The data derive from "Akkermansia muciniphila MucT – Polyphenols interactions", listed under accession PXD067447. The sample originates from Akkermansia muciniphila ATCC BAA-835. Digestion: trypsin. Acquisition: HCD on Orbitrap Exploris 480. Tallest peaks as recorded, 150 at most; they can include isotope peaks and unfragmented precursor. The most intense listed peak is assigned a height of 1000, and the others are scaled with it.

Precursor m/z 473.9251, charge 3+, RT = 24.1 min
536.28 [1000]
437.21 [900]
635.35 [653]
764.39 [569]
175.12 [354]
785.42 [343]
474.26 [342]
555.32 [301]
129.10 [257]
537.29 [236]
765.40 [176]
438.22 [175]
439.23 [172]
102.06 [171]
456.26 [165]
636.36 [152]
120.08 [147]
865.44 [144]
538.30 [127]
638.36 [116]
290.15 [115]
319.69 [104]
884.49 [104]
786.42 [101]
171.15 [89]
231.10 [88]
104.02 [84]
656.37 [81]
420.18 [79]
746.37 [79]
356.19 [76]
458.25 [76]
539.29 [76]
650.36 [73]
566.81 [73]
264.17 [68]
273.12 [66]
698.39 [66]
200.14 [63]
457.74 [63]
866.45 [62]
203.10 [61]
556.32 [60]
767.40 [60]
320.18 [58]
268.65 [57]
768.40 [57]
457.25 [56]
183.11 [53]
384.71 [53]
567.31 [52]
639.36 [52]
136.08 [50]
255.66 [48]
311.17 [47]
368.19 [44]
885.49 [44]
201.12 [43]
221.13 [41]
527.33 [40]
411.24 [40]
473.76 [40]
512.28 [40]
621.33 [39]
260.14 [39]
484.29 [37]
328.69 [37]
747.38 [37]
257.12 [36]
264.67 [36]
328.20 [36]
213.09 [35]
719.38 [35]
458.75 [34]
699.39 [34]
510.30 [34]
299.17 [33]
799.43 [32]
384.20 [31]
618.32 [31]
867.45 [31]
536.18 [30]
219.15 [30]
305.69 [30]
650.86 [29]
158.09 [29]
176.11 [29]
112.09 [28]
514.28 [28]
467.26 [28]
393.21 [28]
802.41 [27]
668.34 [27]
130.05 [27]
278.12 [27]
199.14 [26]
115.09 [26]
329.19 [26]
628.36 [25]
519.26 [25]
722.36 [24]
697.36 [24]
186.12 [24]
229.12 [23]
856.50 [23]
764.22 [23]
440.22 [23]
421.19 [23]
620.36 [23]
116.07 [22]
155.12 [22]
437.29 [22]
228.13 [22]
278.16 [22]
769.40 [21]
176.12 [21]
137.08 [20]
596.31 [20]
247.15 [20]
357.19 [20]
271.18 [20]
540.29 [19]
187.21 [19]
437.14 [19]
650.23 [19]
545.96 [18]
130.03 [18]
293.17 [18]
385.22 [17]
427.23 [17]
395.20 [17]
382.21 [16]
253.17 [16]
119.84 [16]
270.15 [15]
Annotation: 175.12 is y(1) +R, 290.15 is y(2) +D, 437.21 is y(3) +F, 536.28 is y(4) +V, 268.65 is y(4)++, 635.35 is y(5) +V, 764.39 is y(6) +E, 865.44 is y(7) +T, 200.14 is b(2) +AK, 271.18 is b(3) +A, 456.26 is b(5) +AN, 555.32 is b(6) +V, 278.16 is b(6)++, 656.37 is b(7) +T, 328.69 is b(7)++, 785.42 is b(8) +E, 393.21 is b(8)++, 884.49 is b(9) +V, 158.09 is y(1)-NH3, 273.12 is y(2)-NH3, 420.18 is y(3)-NH3, 618.32 is y(5)-NH3, 183.11 is b(2)-NH3, 253.17 is b(3)-H2O, 439.23 is b(5)-NH3, 538.30 is b(6)-NH3, 638.36 is b(7)-H2O, 319.69 is b(7)-H2O++, 767.40 is b(8)-H2O, 384.20 is b(8)-H2O++, 527.33 is a(6), 171.15 is int VV-CO, 199.14 is int VV, 201.12 is int VT, 203.10 is int TE-CO, 213.09 is int TE-H2O, 219.15 is int VF-CO, 229.12 is int EV, 231.10 is int TE, 247.15 is int VF, 257.12 is int AAN, 385.22 is int KAAN, 102.06 is immonium E, 112.09 is immonium R-NH3, 120.08 is immonium F, 176.12 is y(1) isotope, 329.19 is b(7)++ isotope, 421.19 is y(3)-NH3 isotope, 438.22 is y(3) isotope, 537.29 is y(4) isotope, 556.32 is b(6) isotope, 636.36 is y(5) isotope, 765.40 is y(6) isotope, 768.40 is b(8)-H2O isotope, 786.42 is b(8) isotope, 866.45 is y(7) isotope, 867.45 is y(7) 2nd isotope, 885.49 is b(9) isotope
Sequence: AKAANVTEVVFDR
Est. probability: 0.95
Modifications: none
Calculated monoisotopic mass: 1418.7518 Da
Source protein: Large ribosomal subunit protein uL18 (rplR, B2UQM6)
Protein positions: 85-97
Taxon: Akkermansia muciniphila
Residues whose order the peaks leave open: A1-K2, A4-N5